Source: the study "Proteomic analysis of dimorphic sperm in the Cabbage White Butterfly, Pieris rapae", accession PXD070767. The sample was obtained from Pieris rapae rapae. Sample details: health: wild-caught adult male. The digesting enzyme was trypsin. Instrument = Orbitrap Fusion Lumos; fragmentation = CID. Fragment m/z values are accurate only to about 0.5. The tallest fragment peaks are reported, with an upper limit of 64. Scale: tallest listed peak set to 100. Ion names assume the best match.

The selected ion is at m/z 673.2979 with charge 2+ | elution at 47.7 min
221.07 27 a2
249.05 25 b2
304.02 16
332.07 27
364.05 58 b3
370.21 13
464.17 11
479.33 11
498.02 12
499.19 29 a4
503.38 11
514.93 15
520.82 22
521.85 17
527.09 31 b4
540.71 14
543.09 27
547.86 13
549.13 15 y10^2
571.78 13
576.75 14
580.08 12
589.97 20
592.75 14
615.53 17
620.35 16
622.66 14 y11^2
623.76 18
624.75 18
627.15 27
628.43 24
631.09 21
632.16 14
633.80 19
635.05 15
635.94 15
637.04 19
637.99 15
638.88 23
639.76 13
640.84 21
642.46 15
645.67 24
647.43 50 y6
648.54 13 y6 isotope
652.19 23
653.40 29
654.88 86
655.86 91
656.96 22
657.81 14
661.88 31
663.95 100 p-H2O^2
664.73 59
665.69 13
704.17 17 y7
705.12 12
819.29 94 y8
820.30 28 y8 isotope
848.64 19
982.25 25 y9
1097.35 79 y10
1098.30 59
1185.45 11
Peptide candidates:
1. TFDYN[Deamidated]GGNVETK, probability 0.95
PTMs: deamidation on N5
Elemental formula: C58H84N14O23
Theoretical neutral mass: 1344.5834 Da
Precursor error: -1.6 ppm
Intensity explained: 36%
Bond coverage: 6 of 11
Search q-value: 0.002
From protein: Uncharacterized protein (A0A220K8M7)
Residues: 136-147
Precursor neutral mass: 1344.581 Da